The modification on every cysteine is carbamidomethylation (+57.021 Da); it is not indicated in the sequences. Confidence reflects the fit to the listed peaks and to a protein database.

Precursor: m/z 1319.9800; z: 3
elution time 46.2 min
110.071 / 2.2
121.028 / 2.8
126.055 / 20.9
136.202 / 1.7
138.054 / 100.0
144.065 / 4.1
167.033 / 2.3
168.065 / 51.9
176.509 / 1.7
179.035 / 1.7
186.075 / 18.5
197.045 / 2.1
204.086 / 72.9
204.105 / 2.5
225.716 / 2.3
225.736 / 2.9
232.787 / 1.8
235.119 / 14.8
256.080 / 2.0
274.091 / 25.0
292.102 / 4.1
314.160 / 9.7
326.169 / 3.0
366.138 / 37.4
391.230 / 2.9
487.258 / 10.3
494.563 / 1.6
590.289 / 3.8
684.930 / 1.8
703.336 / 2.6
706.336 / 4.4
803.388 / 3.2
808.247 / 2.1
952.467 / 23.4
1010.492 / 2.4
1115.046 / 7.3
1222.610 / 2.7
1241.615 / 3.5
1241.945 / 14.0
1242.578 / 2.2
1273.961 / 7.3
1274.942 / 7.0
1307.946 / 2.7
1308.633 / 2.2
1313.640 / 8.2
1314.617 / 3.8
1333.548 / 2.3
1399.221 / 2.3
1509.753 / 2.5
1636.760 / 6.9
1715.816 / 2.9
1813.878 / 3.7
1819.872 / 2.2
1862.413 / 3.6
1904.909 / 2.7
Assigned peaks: H immonium = 110.071, b2 = 235.119, b3-H2O = 314.160, y4 = 487.258, b12^2 = 590.289, y6 = 703.336, y17^2 = 952.467, y20^2 = 1115.046, y11 = 1222.610, y35^3 = 1241.615, y35^3+i = 1241.945, y36^3 = 1273.961, b13-H2O = 1308.633, prec-H2O^3 = 1313.640, y14 = 1636.760
Matches:
1. HPPPVPAEDPAAFSMLAPLDPLGHNYGVYTVTDQSPR at M+1 - tentative, 45%
2. HPPPVPAEDPAAFSMLAPLDPLGHN[Deamidated]YGVYTVTDQSPR - speculative, 10%

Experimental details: Organism: Homo sapiens. The sample: material: urine; clinical group: healthy; extract: protein fraction (ultrafiltration retentate, digested); fraction: fraction 6; method: LC-MS/MS, Q Exactive. Fragmented by HCD.